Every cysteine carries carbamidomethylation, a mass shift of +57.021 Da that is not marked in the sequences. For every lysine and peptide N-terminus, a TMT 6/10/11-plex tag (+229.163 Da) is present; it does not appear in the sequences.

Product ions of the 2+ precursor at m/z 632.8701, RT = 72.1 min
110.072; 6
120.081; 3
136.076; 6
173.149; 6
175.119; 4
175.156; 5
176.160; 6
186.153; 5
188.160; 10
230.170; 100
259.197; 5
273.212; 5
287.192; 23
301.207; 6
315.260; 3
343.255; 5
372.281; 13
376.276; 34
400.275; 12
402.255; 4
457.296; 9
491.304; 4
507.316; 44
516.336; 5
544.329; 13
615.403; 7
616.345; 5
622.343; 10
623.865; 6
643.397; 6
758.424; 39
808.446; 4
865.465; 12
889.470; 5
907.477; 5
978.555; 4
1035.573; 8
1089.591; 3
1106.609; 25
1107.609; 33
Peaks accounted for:
376.276 → y(1)+
507.316 → y(2)+
622.343 → y(3)+
808.446 → y(5)+
865.465 → y(6)+
978.555 → y(7)+
287.192 → b(1)+
400.275 → b(2)+
457.296 → b(3)+
544.329 → b(4)+
643.397 → b(5)+
758.424 → b(6)+
889.470 → b(7)+
259.197 → a(1)+
372.281 → a(2)+
516.336 → a(4)+
615.403 → a(5)+
623.865 → prec-H2O++
230.170 → whole tag
Ranking:
1. GLGSVDMK - 99%
Modifications: only the fixed ones
Elemental formula: C49[13C]8H99N11[15N]2O16S
Error: -0.5 ppm
Order not fixed by the main ion series: none

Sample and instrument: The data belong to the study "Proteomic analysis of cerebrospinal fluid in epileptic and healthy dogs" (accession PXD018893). This sample is of Canis lupus familiaris origin. The sample: material: cerebrospinal fluid. The digestion used trypsin. Acquisition instrument: Q Exactive Plus.